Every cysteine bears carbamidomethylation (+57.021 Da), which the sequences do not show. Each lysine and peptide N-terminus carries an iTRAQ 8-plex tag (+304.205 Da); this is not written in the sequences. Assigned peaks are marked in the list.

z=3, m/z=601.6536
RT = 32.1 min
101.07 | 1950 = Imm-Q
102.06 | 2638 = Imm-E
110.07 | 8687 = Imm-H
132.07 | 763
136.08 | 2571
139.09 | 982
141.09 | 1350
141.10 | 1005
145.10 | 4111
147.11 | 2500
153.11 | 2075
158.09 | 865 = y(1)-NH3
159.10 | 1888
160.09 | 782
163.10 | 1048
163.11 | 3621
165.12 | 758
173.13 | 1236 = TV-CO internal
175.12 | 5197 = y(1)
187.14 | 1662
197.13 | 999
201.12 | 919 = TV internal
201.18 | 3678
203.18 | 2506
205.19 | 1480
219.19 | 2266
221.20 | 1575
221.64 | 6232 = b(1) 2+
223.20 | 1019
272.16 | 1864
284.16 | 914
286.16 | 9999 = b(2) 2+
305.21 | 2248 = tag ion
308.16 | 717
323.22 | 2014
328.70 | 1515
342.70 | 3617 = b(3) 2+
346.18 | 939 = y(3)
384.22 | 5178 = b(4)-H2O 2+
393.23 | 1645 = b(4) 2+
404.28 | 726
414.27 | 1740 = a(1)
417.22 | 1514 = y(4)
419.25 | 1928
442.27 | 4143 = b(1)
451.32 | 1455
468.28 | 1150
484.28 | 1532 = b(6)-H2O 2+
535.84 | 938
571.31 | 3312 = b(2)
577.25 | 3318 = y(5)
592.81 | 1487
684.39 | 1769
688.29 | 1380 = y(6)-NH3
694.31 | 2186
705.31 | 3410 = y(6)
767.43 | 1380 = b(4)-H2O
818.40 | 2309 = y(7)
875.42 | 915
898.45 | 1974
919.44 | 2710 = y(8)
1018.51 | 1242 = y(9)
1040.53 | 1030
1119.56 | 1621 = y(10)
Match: HEITVTLQCAGNR, high, 99%
Modified residues: only the fixed ones
Molecular formula: C68[13C]7H127N24[15N]O24S
Monoisotopic mass: 1801.9412 Da
Error: -1.2 ppm
Intensity explained: 57%
Bonds covered: 11 of 12
Precursor neutral mass: 1801.939 Da
Order not fixed by the main ion series: G11-N12

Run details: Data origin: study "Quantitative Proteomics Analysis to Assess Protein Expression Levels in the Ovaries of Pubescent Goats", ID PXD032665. Biological source: Capra hircus. Recorded for this sample: strain: Anhui white goat; material: ovary; itraq mix: prepubertal and pubertal ovaries. Proteins were digested with trypsin. The mass spectrometer was Q Exactive HF.